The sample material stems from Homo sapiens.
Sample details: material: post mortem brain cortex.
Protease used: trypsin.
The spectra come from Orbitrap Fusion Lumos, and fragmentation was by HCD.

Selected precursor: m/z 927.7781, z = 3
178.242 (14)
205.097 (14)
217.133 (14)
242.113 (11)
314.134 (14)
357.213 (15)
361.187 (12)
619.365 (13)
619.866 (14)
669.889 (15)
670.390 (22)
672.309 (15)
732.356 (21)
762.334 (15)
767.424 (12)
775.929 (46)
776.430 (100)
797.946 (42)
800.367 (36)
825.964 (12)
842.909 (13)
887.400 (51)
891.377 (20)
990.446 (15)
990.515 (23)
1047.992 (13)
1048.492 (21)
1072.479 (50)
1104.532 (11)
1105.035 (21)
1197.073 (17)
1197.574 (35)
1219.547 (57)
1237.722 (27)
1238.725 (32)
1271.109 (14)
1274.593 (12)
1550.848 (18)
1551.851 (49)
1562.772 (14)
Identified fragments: 242.11 (b3), 361.19 (int. NFV), 672.31 (y6), 732.36 (b13++), 800.37 (y8), 887.40 (y9), 990.52 (b9), 1047.99 (y19++), 1048.49 (y19++ iso1), 1072.48 (y11), 1104.53 (y20++), 1105.04 (y20++ iso1), 1197.07 (y22++), 1197.57 (y22++ iso1), 1219.55 (y12), 1562.77 (b14)
Call: SGPFGQIFRPDNFVFGQSGAGNN(-nh3)WAK
ID confidence: very low, 20%
Also possible: SGPFGQIFRPDNFVFGQSGAGN(-nh3)NWAK (very low, 20%)
Too few site-determining ions to place the modification firmly.
Observed mass: 2780.312 Da